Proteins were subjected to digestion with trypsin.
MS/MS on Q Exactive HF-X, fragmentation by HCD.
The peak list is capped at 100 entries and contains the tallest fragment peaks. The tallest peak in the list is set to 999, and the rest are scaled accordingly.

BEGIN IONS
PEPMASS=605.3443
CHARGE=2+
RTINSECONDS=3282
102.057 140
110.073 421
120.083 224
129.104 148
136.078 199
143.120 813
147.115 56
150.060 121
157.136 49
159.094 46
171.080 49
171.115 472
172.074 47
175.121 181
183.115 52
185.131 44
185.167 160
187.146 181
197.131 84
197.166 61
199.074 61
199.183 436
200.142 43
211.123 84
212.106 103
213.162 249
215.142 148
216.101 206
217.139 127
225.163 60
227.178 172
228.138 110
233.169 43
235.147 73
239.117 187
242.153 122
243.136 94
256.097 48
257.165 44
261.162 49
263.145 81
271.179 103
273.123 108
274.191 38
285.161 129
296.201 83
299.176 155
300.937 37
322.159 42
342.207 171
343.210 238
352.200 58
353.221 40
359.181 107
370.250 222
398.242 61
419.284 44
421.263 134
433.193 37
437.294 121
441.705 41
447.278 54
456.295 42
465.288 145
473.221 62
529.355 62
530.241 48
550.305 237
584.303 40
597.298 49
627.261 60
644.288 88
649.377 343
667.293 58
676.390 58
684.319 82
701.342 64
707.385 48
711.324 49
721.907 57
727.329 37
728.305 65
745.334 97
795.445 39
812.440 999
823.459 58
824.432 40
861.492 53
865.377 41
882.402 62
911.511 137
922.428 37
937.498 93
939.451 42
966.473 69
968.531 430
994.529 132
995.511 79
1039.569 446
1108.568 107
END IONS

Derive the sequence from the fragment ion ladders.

Precursor (2+) at m/z 605.3443: neutral mass 1208.674 Da.

y ladder as read from the C-terminus, with water plus a proton (19.018) as the base:
y1 175.121: +156.103 = R
y2 274.191: +99.070 = V
y3 421.263: +147.072 = F
y4 550.305: +129.042 = E
y5 649.377: +99.072 = V
y6 812.440: +163.063 = Y
y7 911.511: +99.071 = V
y8 968.531: +57.020 = G
y9 1039.569: +71.038 = A
End of the y ladder to MH+: 170.11 = a gap consistent with A + V, or G + L/I

Series: b; read from: N-terminus; start: a proton (1.007):
b2 171.115: +170.108 = a gap consistent with A + V, or G + L/I
b3 242.153: +71.038 = A
b4 299.176: +57.023 = G
b5 398.242: +99.066 = V

What the steps support is {170.108}AGVYVEFVR; they leave the rest open.

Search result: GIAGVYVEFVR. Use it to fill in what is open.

GI weighs 170.106, for the gap of 170.108.
Calculated mass 1208.655 Da; observed 1208.674 Da.

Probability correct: 99%
Fragment ions:
175.121,y1 +R
274.191,y2 +V
421.263,y3 +F
550.305,y4 +E
649.377,y5 +V
812.440,y6 +Y
911.511,y7 +V
968.531,y8 +G
1039.569,y9 +A
171.115,b2 +GI
242.153,b3 +A
299.176,b4 +G
398.242,b5 +V
257.165,y2-17
143.120,a2
271.179,a4
370.250,a5
228.138,int(AGV)
102.057,imm(E)
120.083,imm(F)
136.078,imm(Y)